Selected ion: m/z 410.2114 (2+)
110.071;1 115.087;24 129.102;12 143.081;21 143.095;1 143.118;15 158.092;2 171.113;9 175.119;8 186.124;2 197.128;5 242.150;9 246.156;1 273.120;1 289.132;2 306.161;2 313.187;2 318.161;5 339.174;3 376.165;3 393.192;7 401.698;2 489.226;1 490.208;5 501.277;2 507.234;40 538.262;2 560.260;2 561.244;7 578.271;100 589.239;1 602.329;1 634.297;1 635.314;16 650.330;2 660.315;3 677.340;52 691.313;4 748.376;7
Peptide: AAVANSMR (prob. 99%)
Modifications: none; Molecular formula: C32H58N12O11S; Calculated mass: 818.4069 Da; Mass error: +1.7 ppm; Matched intensity: 85%; Bonds covered: 7 of 7; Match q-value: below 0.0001; Source protein: ParB-like partition protein (Amuc_0133, B2ULT3); Position in protein: 160-167; Taxon: Akkermansia muciniphila
What each peak is:
110.071;1[?] 115.087;24[a2] 129.102;12[?] 143.081;21[b2] 143.095;1[?] 143.118;15[internal AV-CO] 158.092;2[y1-NH3] 171.113;9[internal AV] 175.119;8[y1] 186.124;2[?] 197.128;5[?] 242.150;9[b3] 246.156;1[?] 273.120;1[internal ANS] 289.132;2[y2-NH3] 306.161;2[y2] 313.187;2[b4] 318.161;5[?] 339.174;3[y6^2] 376.165;3[y3-NH3] 393.192;7[y3] 401.698;2[prec-NH3^2] 489.226;1[y4-H2O] 490.208;5[y4-NH3] 501.277;2[?] 507.234;40[y4] 538.262;2[?] 560.260;2[y5-H2O] 561.244;7[y5-NH3] 578.271;100[y5] 589.239;1[?] 602.329;1[?] 634.297;1[?] 635.314;16[?] 650.330;2[?] 660.315;3[y6-NH3] 677.340;52[y6] 691.313;4[?] 748.376;7[y7]

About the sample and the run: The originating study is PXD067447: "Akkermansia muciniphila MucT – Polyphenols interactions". Derived from Akkermansia muciniphila ATCC BAA-835. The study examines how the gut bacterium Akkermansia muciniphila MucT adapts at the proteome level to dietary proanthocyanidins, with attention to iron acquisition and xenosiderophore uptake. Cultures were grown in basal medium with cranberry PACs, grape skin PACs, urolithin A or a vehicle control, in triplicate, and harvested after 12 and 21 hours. Sample conditions: strain: MucT (ATCC BAA-835); material: cells; medium: basal medium; treatment: vehicle control; time: 12 h. Enzyme: trypsin. Instrument = Orbitrap Exploris 480; fragmentation = HCD.